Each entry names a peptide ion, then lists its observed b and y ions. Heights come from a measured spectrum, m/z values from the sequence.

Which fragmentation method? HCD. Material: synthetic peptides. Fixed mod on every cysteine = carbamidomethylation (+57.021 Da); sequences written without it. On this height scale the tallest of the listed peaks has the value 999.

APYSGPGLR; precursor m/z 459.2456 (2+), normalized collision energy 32
169.097 430 b2
175.119 223 y1
332.160 72 b3
375.201 25 y7 2+
419.193 46 b4
423.727 838 y8 2+
442.277 175 y4
499.299 350 y5
586.331 999 y6
749.394 849 y7
846.447 71 y8

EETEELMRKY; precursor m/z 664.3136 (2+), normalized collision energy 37
182.081 75 y1
259.092 531 b2
310.176 191 y2
355.705 27 y5 2+
360.140 282 b3
420.226 27 y6 2+
466.277 308 y3
484.747 43 y7 2+
489.183 22 b4
535.271 71 y8 2+
573.777 26 b9 2+
597.318 639 y4
618.225 17 b5
710.402 914 y5
839.444 999 y6
968.487 599 y7
1018.451 38 b8
1069.535 695 y8
1146.546 19 b9
1198.577 46 y9

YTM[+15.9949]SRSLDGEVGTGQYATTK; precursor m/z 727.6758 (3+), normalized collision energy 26
147.113 42 y1
248.160 61 y2
265.118 76 b2
349.208 72 y3
420.245 72 y4
435.222 62 y8 2+
463.733 46 y9 2+
485.719 86 b8 2+
513.267 96 y10 2+
514.229 48 b9 2+
578.751 500 b10 2+
583.309 108 y5
606.299 18 y12 2+
628.285 165 b11 2+
656.796 92 b12 2+
707.319 55 b13 2+
711.367 79 y6
768.389 350 y7
855.403 56 b7
869.436 191 y8
881.391 25 b16 2+
885.437 45 y17 2+
926.458 999 y9
958.955 113 y18 2+
970.430 87 b8
1009.478 65 y19 2+
1025.526 183 y10
1027.451 64 b9
1156.494 434 b10
1255.562 101 b11
1312.584 19 b12

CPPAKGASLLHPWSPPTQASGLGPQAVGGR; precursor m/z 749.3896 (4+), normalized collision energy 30
175.119 161 y1
289.162 212 y3
342.693 319 y7 2+
371.204 158 y8 2+
388.230 103 y4
427.746 51 y9 2+
459.267 157 y5
533.942 48 b15 3+
566.800 73 b11 2+
587.326 116 y6
599.975 113 b17 3+
611.297 50 b6
666.340 156 b19 3+
682.334 92 b7
684.379 621 y7
695.351 126 b20 3+
708.366 186 b13 2+
741.400 999 y8
751.882 275 b14 2+
800.409 96 b15 2+
854.484 137 y9
883.453 98 y18 2+
899.459 244 b17 2+
911.506 327 y10
963.488 176 b18 2+
998.538 166 y11
1071.033 179 b21 2+

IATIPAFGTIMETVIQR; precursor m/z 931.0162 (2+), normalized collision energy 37
175.119 123 y1
185.128 352 b2
286.176 437 b3
303.178 22 y2
416.262 36 y3
515.330 28 y4
616.378 134 y5
745.420 73 y6
876.461 250 y7
989.545 127 y8
1090.593 108 y9
1147.614 284 y10
1294.682 239 y11
1365.719 118 y12
1462.772 999 y13

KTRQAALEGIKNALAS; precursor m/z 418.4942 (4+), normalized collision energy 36
106.050 999 y1
172.108 3 b4 3+
177.087 300 y2
230.150 5 b2
257.658 11 b4 2+
293.177 59 b5 2+
328.696 254 b6 2+
385.238 257 b7 2+
386.251 39 b3
399.575 11 b11 3+
437.589 59 b12 3+
449.759 160 b8 2+
461.269 197 b13 3+
478.270 273 b9 2+
481.276 19 y14 3+
498.963 14 b14 3+
514.310 13 b4
534.812 206 b10 2+
585.347 61 b5
598.859 107 b11 2+
603.346 9 y6
655.881 80 b12 2+
656.384 155 b6
691.399 168 b13 2+
747.941 24 b14 2+
769.468 63 b7
898.510 41 b8
955.532 62 b9
1068.616 69 b10

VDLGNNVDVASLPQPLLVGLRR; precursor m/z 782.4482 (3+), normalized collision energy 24
175.119 77 y1
215.103 138 b2
300.701 28 y5 2+
328.187 92 b3
462.311 69 y8 2+
499.251 63 b5
574.867 187 y10 2+
613.294 93 b6
631.409 40 y11 2+
674.925 213 y12 2+
710.443 487 y13 2+
712.362 208 b7
759.978 249 y14 2+
817.491 999 y15 2+
827.389 41 b8
867.025 290 y16 2+
924.047 181 y17 2+
926.458 48 b9
981.068 140 y18 2+
1009.579 282 y19 2+
1066.121 65 y20 2+
1123.634 84 y21 2+

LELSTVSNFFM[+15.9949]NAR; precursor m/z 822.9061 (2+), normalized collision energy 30
175.119 217 y1
243.134 751 b2
246.156 55 y2
356.218 226 b3
360.199 80 y3
443.250 136 b4
507.234 134 y4
544.298 45 b5
643.366 100 b6
654.303 252 y5
701.843 172 y12 2+
730.398 74 b7
801.371 270 y6
915.414 272 y7
991.509 64 b9
1002.446 999 y8
1101.515 321 y9
1202.562 231 y10
1289.594 290 y11
1402.678 134 y12

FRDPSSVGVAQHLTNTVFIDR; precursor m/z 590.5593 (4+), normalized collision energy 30
175.119 140 y1
275.653 68 y4 2+
290.146 46 y2
403.230 163 y3
419.204 30 b3
550.298 999 y4
570.957 35 b16 3+
603.289 37 b5
608.328 93 y10 2+
641.320 118 b12 2+
649.367 128 y5
690.321 277 b6
697.862 86 b13 2+
707.875 80 y12 2+
748.386 140 b14 2+
757.410 29 y13 2+
785.920 308 y14 2+
789.389 115 b7
805.408 127 b15 2+
846.410 133 b8
855.932 211 b16 2+
905.466 31 b17 2+
945.479 42 b9
965.505 45 y8
1078.589 30 y9

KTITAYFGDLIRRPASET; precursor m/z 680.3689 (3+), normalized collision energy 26
120.066 9 y1
230.150 35 b2
343.234 14 b3
444.282 6 b4
504.230 3 y5
515.319 7 b5
521.804 39 y9 2+
607.828 3 y11 2+
678.382 3 b6
681.362 999 y12 2+
762.894 14 y13 2+
798.412 14 y14 2+
848.936 23 y15 2+
905.478 22 y16 2+
997.499 6 b9

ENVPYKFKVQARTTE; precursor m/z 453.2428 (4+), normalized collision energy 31
148.060 172 y1
244.093 17 b2
402.714 11 y7 2+
457.586 66 y11 3+
466.762 31 y8 2+
489.937 999 y12 3+
506.257 18 y4
522.959 69 y13 3+
540.296 164 y9 2+
577.294 65 y5
604.343 328 y10 2+
685.875 266 y11 2+
705.353 96 y6
734.401 132 y12 2+
804.421 71 y7
932.516 24 y8
1079.584 40 y9